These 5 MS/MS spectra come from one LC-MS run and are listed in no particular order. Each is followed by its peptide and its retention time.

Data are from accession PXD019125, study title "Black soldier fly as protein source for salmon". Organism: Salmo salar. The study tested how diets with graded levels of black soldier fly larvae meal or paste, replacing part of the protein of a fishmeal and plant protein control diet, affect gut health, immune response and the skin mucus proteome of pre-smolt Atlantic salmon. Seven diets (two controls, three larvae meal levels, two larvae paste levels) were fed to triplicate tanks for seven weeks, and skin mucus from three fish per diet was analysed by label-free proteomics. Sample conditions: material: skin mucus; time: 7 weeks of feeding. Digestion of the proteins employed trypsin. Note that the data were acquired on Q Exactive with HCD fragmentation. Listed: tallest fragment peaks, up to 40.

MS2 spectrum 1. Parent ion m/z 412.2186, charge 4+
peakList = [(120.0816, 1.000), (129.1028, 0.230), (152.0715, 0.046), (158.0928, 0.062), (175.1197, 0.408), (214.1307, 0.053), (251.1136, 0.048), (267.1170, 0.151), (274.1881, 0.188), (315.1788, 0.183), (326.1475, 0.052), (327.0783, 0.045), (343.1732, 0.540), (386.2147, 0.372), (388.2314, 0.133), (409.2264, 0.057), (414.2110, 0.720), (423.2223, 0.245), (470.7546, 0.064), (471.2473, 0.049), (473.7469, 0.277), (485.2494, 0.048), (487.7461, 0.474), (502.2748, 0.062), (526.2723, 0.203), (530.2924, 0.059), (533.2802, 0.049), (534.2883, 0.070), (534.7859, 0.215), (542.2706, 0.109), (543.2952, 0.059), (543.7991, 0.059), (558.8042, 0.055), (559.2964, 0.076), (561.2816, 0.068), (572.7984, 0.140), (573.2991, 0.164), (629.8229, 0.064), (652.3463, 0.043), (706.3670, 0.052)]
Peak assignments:
y1 +R	175.12
y2 +V	274.19
y3 +N	388.23
y4 +N	502.27
y5 +G	559.30
y9^2	543.30
y11^2 +AF	652.35
b2 +RG	214.13
b3 +E	343.17
b4 +A	414.21
b5 +F	561.28
b7^2 +QR	423.22
b8^2 +E	487.75
b10^2 +IG	572.80
b11^2 +N	629.82
y1-17	158.09
y4-17	485.25
y5-17	542.27
y8-17^2	470.75
y9-18^2	534.29
y9-17^2	534.79
b3-17	326.15
a3	315.18
a4	386.21
imm F	120.08
y9^2 M+1	543.80
b10^2 M+1	573.30
Candidate peptides: {"RGEAFQREIGNNVR": 0.99}
RT (min): 16.7

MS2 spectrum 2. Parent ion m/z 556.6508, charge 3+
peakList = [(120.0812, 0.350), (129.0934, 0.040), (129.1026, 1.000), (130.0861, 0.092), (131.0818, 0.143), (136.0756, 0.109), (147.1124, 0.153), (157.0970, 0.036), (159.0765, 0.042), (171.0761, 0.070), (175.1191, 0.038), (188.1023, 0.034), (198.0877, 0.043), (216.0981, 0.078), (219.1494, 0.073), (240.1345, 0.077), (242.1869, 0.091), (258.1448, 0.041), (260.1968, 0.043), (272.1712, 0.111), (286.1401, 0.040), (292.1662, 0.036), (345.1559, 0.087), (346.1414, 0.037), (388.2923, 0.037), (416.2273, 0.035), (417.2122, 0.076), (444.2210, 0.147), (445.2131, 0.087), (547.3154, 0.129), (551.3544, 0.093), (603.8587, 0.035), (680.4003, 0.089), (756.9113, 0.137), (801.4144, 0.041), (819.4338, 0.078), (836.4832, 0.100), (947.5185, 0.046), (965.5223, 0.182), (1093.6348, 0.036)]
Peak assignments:
y1 +K	147.11
y2 +I	260.20
y3 +K	388.29
y4 +Y	551.35
y5 +E	680.40
y7 +GV	836.48
y8 +E	965.52
y9 +K	1093.63
y9^2	547.32
y10^2 +L	603.86
b2 +QS	216.10
y1-18	129.10
y1-17	130.09
y2-18	242.19
y8-18	947.52
b2-18	198.09
b3-18	345.16
b3-17	346.14
b4-18	444.22
b4-17	445.21
a2	188.10
int. GV	157.10
int. KE-18	240.13
int. KE	258.14
int. EGV	286.14
int. YK	292.17
imm F	120.08
imm Y	136.08
Candidate peptides: {"QSFVLKEGVEYKIK": 0.99}
RT (min): 27.1

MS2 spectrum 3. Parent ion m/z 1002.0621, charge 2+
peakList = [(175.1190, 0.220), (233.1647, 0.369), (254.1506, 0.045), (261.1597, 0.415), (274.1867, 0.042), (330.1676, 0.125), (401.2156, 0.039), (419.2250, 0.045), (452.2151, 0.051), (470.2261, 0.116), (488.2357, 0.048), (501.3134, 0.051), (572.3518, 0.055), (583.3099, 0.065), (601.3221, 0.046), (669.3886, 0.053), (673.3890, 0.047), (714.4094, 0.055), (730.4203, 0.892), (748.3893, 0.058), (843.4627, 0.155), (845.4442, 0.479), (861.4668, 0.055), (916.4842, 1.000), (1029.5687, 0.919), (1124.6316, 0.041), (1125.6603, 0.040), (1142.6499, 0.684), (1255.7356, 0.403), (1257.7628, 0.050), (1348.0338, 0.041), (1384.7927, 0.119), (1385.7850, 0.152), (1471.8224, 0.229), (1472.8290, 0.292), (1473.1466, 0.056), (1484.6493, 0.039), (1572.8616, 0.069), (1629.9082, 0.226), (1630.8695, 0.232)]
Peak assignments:
y1 +R	175.12
y2 +V	274.19
y4 +QV	501.31
y5 +A	572.35
y7 +GT	730.42
y8 +D	845.44
y9 +A	916.48
y10 +L	1029.57
y11 +L	1142.65
y12 +L	1255.74
y13 +E	1384.79
y14 +S	1471.82
y15 +T	1572.86
b2 +LF	261.16
b7	748.39
b8 +L	861.47
b16	1630.87
y11-18	1124.63
b8-18	843.46
a2	233.16
int. SEL	330.17
y13 M+1	1385.79
y14 M+1	1472.83
Candidate peptides: {"LFLGTSELLLADGTAQVVR": 0.99}
RT (min): 56.7

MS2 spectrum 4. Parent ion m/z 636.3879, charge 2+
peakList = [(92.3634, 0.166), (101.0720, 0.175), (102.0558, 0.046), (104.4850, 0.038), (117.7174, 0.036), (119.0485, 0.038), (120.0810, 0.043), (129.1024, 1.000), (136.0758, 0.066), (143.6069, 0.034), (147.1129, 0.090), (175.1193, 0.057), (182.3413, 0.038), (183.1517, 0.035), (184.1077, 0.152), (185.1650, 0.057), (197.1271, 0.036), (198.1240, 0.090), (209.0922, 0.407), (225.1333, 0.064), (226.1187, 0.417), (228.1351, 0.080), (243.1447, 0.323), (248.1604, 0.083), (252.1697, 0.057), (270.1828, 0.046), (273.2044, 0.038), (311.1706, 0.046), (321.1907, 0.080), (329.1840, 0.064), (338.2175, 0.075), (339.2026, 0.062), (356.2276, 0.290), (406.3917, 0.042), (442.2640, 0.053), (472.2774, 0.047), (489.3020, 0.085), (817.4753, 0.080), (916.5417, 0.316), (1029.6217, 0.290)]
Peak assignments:
y1 +K	147.11
y2 +T	248.16
y4 +QL	489.30
y7 +QTV	817.48
y8 +V	916.54
y9 +L	1029.62
b2 +NK	243.14
b3 +L	356.23
y1-18	129.10
y4-17	472.28
b2-18	225.13
b2-17	226.12
b3-18	338.22
b3-17	339.20
int. VQ	228.14
int. VQT-18	311.17
int. VQT	329.18
int. LVQT	442.26
imm Q	101.07
Candidate peptides: {"NKLVQTVQLTK": 0.99}
RT (min): 21.0

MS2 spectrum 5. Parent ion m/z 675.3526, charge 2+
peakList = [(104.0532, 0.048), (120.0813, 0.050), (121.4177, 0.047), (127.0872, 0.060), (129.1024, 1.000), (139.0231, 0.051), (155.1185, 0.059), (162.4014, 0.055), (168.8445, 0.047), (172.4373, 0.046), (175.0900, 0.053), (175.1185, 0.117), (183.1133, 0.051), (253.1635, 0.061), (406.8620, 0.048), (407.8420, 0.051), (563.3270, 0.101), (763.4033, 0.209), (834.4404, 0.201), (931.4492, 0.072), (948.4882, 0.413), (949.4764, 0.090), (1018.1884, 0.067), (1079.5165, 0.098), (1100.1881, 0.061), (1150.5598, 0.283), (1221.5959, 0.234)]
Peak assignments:
y1 +R	175.12
y4 +QFI	563.33
y6 +AE	763.40
y7 +A	834.44
y8 +N	948.49
y9 +M	1079.52
y10 +A	1150.56
y11 +A	1221.60
y8-17	931.45
b2-17	183.11
b3-18	253.16
imm M	104.05
imm F	120.08
Candidate peptides: {"KAAMNAAEQFIR": 0.99}
RT (min): 25.5